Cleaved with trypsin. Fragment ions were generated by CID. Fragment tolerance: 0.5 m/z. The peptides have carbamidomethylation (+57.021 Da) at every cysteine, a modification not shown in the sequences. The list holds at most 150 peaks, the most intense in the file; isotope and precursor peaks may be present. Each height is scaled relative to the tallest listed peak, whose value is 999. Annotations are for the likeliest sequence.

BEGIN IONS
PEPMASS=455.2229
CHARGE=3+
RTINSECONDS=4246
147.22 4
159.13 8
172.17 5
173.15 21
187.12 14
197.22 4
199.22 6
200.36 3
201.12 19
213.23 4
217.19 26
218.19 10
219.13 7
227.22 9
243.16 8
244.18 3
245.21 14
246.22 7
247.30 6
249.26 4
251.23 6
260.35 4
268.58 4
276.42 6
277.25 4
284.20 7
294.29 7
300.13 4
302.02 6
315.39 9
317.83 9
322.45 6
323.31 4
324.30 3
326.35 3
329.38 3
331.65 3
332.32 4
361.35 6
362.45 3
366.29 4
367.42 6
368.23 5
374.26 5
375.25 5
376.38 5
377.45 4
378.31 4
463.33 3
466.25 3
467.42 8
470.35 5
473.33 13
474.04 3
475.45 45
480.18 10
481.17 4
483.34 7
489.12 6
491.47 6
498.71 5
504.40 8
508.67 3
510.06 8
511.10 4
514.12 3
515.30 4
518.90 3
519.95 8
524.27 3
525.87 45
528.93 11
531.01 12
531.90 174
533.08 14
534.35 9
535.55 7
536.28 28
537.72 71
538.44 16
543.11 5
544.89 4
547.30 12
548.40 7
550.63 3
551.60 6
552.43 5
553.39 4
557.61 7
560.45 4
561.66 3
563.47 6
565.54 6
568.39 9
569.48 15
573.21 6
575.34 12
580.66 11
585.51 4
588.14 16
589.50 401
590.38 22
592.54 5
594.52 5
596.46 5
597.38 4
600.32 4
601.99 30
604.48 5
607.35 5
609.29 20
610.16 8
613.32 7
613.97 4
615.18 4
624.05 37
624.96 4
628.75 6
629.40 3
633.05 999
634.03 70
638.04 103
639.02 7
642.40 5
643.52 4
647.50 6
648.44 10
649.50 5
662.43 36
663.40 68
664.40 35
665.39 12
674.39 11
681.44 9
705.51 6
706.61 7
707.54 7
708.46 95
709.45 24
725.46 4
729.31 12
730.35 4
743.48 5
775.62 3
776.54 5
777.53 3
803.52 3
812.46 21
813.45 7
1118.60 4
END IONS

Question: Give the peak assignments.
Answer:
ion	m/z
y10 2+	633.05
y9 2+	589.50
y8 2+	531.90
y7 2+	475.45
y4	536.28
y6	812.46
b10 2+	609.29
y6 M+1	813.45

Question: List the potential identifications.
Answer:
- VSDIHFEPYEK, 99%

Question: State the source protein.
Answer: Type II secretion system protein GspE (AZI85_12685, A0A150WBC5, Bdellovibrio bacteriovorus), residues 198 to 208 (shared; other genes: 3).

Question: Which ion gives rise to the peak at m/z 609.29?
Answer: The annotation at m/z 609.29 is b10 2+, which stands for the first 10 residues (VSDIHFEPYE), charge 2+.